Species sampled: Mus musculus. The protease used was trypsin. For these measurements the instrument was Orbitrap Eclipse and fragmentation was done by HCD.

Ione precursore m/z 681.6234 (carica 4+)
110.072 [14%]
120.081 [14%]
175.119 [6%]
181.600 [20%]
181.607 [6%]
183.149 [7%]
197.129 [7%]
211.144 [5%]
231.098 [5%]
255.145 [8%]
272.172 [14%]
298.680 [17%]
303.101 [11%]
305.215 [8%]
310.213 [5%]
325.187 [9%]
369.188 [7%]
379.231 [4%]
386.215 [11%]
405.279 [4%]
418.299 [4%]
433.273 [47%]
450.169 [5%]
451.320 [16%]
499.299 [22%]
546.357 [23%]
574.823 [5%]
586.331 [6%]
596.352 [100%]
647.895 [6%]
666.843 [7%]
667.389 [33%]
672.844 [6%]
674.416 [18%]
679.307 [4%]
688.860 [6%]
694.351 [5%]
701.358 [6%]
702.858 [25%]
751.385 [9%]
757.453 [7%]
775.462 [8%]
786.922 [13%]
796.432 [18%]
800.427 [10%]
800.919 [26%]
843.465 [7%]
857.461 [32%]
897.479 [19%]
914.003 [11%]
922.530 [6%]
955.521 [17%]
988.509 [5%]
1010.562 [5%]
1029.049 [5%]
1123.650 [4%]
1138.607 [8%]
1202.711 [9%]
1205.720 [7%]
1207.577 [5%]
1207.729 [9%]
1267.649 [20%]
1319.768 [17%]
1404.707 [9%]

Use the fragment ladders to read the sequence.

Precursor m/z 681.6234, charge 4+, neutral mass 2722.464 Da.

y ladder from the C-terminus, baseline water + proton = 19.018:
y1 175.119: +156.101 = R
y2 272.172: +97.053 = P
y3 386.215: +114.043 = N
y4 499.299: +113.084 = L/I
y5 596.352: +97.053 = P
y6 667.389: +71.037 = A
y7 796.432: +129.043 = E
y8 897.479: +101.047 = T
y9 1010.562: +113.083 = L/I
y10 1123.650: +113.088 = L/I
y12 1319.768: +196.118 = a gap (could be P + V, in either order)
End of the y ladder to MH+: 1403.70 = a gap of unknown composition

For the b series, read from the N-terminus and start from a proton (1.007):
b1 433.273: +432.266 = Q with the terminal +304.21
b2 546.357: +113.084 = L/I
b3 674.416: +128.059 = Q
b4 775.462: +101.046 = T
b5 922.530: +147.068 = F
b7 1138.607: +216.077 = a gap (could be D + T, or E + S, in either order)
b8 1267.649: +129.042 = E
b9 1404.707: +137.058 = H

Partial sequence: [+304.2071]-QLQTF<216.077>EH<196.118>LLTEAPLNPR. Any L could be I.

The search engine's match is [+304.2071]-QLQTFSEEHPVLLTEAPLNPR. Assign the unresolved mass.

- SE: calculated 216.075, observed 216.077
- PV: calculated 196.121, observed 196.118
Calculated mass 2722.461 Da; observed 2722.464 Da.

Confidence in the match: confident, 99%
Interpreted peaks: 596.35: y5, 433.27: b1, 667.39: y6, 857.46: b12++, 800.92: b11++, 702.86: b9++, 546.36: b2, 499.30: y4, 1267.65: b8, 897.48: y8, 796.43: y7, 674.42: b3, 1319.77: y12, 298.68: y5++, 955.52: b14-H2O++, 272.17: y2, 120.08: imm. F, 110.07: imm. H, 386.22: y3, 914.00: b13++, 325.19: int PLN, 751.39: b10++, 1404.71: b9, 255.15: y2-NH3, 775.46: b4, 305.22: cleaved tag, 1138.61: b7, 183.15: int PL-CO, 757.45: b4-H2O, 197.13: int PV, 369.19: y3-NH3, 175.12: y1, 922.53: b5, 231.10: int TE, 1010.56: y9, 310.21: int PVL, 694.35: b9-NH3++, 1029.05: b15++, 211.14: int PL, 405.28: a1, 1123.65: y10